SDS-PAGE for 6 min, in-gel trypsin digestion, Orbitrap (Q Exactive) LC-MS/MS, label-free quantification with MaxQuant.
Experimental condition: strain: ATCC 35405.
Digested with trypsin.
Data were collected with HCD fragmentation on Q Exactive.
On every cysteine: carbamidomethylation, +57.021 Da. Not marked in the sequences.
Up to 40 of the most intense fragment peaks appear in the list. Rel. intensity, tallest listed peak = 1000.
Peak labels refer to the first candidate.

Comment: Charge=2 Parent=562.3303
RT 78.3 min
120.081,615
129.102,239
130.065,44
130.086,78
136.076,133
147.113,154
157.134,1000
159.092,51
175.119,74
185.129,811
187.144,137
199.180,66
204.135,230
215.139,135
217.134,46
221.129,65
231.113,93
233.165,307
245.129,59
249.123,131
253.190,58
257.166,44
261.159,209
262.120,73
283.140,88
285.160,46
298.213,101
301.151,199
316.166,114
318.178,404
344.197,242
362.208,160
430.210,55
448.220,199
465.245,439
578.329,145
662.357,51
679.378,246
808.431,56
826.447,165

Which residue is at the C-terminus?
K (lysine).

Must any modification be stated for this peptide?
No modification to report.

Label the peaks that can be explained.
147.113 (y1), 204.135 (y2), 318.178 (y3), 465.245 (y4), 578.329 (y5), 679.378 (y6), 826.447 (y7), 185.129 (b2), 298.213 (b3), 129.102 (y1-H2O), 130.086 (y1-NH3), 301.151 (y3-NH3), 448.220 (y4-NH3), 662.357 (y6-NH3), 808.431 (y7-H2O), 157.134 (a2), 187.144 (int. TI-CO), 215.139 (int. TI), 221.129 (int. FT-CO), 231.113 (int. FT-H2O), 233.165 (int. LF-CO), 249.123 (int. FT), 261.159 (int. LF), 262.120 (int. FN), 344.197 (int. LFT-H2O), 362.208 (int. LFT), 120.081 (F immonium)

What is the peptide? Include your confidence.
{"ALLFTIFNGK": "high"}

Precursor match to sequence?
The mass error is +2.1 ppm, as the calculated m/z is 562.3291.

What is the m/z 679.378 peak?
m/z 679.378 represents y6, namely the last 6 residues (TIFNGK), charge 1+.

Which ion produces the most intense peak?
m/z 157.134 is labelled a2, which refers to the first 2 residues (AL), charge 1+, minus CO.